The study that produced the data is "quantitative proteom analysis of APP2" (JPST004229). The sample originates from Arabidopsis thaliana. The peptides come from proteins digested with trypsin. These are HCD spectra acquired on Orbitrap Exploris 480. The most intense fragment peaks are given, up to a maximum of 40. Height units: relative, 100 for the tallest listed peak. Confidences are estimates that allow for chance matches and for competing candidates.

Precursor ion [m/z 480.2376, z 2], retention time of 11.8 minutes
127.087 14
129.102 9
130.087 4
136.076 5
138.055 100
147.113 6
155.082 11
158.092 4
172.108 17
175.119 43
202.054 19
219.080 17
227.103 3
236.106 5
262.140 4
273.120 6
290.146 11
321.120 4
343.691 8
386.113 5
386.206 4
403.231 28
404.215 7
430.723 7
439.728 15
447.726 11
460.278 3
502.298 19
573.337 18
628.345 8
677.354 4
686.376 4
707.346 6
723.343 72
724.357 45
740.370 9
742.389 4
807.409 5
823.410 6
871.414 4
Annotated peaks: 129.102 y1-H2O; 343.691 y6++; 147.113 y1; 686.376 y6; 262.140 y2; 130.087 y1-NH3; 460.278 y4
What it could be:
1. EGSPEVVDK (prob. 0.90)
PTMs: none; Monoisotopic mass: 958.4607 Da; Precursor mass error: -0.1 ppm; Matched intensity: 7%; Cleavages seen: 4 of 8; Observed mass: 958.461 Da; Order not fixed by the main ion series: E1-S3, P4-E5